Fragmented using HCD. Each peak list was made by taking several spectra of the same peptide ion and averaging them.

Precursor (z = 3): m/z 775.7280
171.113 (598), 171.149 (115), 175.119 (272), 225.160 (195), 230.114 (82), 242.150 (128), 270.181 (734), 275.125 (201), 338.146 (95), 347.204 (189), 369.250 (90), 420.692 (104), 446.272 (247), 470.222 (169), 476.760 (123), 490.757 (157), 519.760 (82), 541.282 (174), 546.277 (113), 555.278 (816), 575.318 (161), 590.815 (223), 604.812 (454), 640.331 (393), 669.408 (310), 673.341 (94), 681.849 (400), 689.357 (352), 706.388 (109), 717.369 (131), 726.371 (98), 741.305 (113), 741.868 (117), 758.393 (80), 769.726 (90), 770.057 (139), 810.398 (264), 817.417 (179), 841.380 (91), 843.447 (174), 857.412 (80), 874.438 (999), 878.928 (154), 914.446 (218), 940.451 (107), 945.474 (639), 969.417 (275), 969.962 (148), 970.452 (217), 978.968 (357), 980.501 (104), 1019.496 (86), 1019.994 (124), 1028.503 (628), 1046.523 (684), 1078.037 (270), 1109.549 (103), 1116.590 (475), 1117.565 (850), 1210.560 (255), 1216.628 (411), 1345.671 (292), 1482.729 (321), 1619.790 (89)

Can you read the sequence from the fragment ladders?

In neutral form, the 3+ precursor at m/z 775.7280 has a mass of 2324.162 Da.

The y ions, taken from the C-terminus, build up from water plus a proton (19.018):
y1 175.119: +156.101 = R
y3 347.204: +172.085 = a mass that would fit A + T
y4 446.272: +99.068 = V
y5 575.318: +129.046 = E
y6 689.357: +114.039 = N
y7 817.417: +128.060 = Q
y8 874.438: +57.021 = G
y9 945.474: +71.036 = A
y10 1046.523: +101.049 = T
y11 1117.565: +71.042 = A
y12 1216.628: +99.063 = V
y13 1345.671: +129.043 = E
y14 1482.729: +137.058 = H
y15 1619.790: +137.061 = H
Step from the final y ion to the whole peptide (MH+): 705.38 = residues left unassigned

Starting from a proton (1.007), the b series reads from the N-terminus:
b2 171.113: +170.106 = a mass that would fit A + V, or G + L/I
b3 270.181: +99.068 = V
b4 369.250: +99.069 = V
b? 706.388: +337.138 = residues left unassigned
b? 843.447: +137.059 = H
b? 980.501: +137.054 = H
b? 1109.549: +129.048 = E

These singly charged ions give only part of the sequence: <gap 170.106>VV<gap 337.138>HHEVATAGQNEV<gap 172.085>R.

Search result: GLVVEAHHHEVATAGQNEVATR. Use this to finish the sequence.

170.106 Da is GL, whose residues add up to 170.106.
337.138 Da is EAH, whose residues add up to 337.139.
172.085 Da is AT, whose residues add up to 172.085.
The whole peptide comes to 2324.162 Da, against 2324.162 measured.

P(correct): 0.99
Fragment ions: 171.113 b2, 175.119 y1, 230.114 internal TAG, 270.181 b3, 275.125 internal HH, 338.146 internal EAH, 347.204 y3, 369.250 b4, 446.272 y4, 490.757 b9(2+), 546.277 b10-18(2+), 555.278 b10(2+), 575.318 y5, 604.812 b11(2+), 640.331 b12(2+), 673.341 y13(2+), 681.849 b13-18(2+), 689.357 y6, 706.388 b7, 717.369 b14-18(2+), 726.371 b14(2+), 741.868 y14(2+), 769.726 p-18(3+), 770.057 p-17(3+), 810.398 y15(2+), 817.417 y7, 843.447 b8, 857.412 y8-17, 874.438 y8, 878.928 y16(2+), 914.446 y17(2+), 940.451 b18(2+), 945.474 y9, 969.962 y18-18(2+), 970.452 y18-17(2+), 978.968 y18(2+), 980.501 b9, 1019.496 y19-18(2+), 1019.994 y19-17(2+), 1028.503 y19(2+), 1046.523 y10, 1078.037 y20(2+), 1109.549 b10, 1117.565 y11, 1216.628 y12, 1345.671 y13, 1482.729 y14, 1619.790 y15